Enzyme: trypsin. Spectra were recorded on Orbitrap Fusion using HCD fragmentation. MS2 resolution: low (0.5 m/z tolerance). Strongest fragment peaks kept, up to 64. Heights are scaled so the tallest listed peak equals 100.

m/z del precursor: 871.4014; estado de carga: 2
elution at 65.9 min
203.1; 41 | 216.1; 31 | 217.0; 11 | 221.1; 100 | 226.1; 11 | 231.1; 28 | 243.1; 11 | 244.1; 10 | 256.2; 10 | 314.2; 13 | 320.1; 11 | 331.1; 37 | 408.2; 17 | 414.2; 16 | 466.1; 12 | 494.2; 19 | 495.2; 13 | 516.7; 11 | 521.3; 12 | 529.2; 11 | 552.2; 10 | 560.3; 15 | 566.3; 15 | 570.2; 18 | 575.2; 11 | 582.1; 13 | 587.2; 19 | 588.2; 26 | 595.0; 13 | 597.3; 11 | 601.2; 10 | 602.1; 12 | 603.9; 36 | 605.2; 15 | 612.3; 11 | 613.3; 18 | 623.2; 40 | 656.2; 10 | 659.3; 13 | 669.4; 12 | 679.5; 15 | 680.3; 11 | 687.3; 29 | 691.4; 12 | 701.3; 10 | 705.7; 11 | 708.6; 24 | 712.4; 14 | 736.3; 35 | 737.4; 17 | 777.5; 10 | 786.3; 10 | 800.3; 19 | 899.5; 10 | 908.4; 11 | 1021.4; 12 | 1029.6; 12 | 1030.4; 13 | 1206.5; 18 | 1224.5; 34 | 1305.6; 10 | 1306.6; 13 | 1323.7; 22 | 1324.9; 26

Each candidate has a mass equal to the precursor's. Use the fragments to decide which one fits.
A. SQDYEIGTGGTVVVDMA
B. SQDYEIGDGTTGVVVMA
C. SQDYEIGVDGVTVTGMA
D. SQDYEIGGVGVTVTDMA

B fits best. Compare the matched b and y ions: 6 for A, 12 for B, 6 for C and 8 for D.

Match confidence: 99%
Matched peaks:
203.1 → y2-H2O
216.1 → b2
221.1 → y2
314.2 → b3-NH3
320.1 → y3
331.1 → b3
494.2 → b4
605.2 → b5-H2O
623.2 → b5
736.3 → b6
737.4 → b6 isotope
777.5 → y8
908.4 → b8
1206.5 → b12-H2O
1224.5 → b12
1305.6 → b13-H2O
1306.6 → b13-NH3
1323.7 → b13